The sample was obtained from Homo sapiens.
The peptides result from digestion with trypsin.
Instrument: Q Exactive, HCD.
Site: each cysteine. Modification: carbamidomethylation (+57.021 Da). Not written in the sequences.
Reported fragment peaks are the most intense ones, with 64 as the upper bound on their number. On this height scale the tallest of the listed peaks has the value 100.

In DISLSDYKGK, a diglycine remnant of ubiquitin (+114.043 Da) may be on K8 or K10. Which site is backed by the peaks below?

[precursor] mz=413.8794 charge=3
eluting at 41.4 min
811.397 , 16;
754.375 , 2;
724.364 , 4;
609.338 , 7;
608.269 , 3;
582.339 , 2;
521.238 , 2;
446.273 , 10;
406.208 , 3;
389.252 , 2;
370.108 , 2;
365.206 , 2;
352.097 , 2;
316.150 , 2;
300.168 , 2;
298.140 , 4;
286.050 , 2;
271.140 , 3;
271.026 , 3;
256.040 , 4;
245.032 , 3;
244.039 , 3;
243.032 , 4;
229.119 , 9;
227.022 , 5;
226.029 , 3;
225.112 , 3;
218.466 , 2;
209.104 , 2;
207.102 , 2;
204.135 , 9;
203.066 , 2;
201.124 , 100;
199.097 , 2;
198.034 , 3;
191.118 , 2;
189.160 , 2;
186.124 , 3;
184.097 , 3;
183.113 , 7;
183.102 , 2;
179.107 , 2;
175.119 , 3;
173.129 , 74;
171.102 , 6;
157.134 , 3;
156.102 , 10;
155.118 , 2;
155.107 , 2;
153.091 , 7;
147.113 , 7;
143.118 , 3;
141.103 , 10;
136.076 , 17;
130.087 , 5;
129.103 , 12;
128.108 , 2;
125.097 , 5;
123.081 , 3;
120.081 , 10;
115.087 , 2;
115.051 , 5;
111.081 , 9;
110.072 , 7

The peptide is DISLSDYK(gg)GK, with the modification on K8. The modification must be on K8, not on K10, to fit y1 at 147.113 and y2 at 204.135.

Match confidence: firm, 99%
Fragment annotation: 129.103 is y1-H2O; 130.087 is y1-NH3; 136.076 is immonium Y; 147.113 is y1; 186.124 is y2-H2O; 201.124 is a2; 203.066 is int. SD; 204.135 is y2; 229.119 is b2; 298.140 is b3-H2O; 300.168 is int. K(gg)G; 316.150 is b3; 406.208 is int. YK(gg); 446.273 is y3; 521.238 is int. DYK(gg); 608.269 is int. SDYK(gg); 609.338 is y4; 724.364 is y5; 811.397 is y6